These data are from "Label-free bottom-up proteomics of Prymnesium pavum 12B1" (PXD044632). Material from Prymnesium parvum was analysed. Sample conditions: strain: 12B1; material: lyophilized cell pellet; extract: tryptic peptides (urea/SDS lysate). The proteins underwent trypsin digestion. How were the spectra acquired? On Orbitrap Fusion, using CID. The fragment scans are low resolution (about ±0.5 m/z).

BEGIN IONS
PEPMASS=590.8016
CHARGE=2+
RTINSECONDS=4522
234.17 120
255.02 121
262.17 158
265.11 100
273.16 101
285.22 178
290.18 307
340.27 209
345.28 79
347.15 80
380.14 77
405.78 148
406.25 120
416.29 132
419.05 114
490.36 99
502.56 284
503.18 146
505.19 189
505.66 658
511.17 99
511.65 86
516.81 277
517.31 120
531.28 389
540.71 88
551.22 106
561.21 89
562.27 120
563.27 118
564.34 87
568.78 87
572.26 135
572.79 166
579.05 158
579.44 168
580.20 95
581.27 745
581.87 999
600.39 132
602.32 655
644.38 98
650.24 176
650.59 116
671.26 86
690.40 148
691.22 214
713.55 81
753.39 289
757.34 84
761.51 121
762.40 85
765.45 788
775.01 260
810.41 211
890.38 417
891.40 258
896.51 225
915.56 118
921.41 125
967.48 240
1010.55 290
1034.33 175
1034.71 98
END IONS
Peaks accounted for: 285.22: b3, 416.29: b4, 505.66: y9(2+), 531.28: y5, 561.21: b5-18, 562.27: b5-17 or y10(2+), 579.44: b5, 581.87: prec-18(2+), 602.32: y6, 650.24: b6, 690.40: b7-17, 765.45: y7, 896.51: y8, 921.41: b9, 1010.55: y9, 1034.71: b10
Putative IDs:
* GINMYAGDVIK | firm, 99%
PTMs: none
Monoisotopic mass: 1179.5958 Da
Mass error: -6.0 ppm
Explained intensity: 40%
Bond coverage: 7 of 10
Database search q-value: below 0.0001
Taxon: Prymnesium parvum
Precursor neutral mass: 1179.589 Da
Stretches of unproven order: G1-I2, G7-V9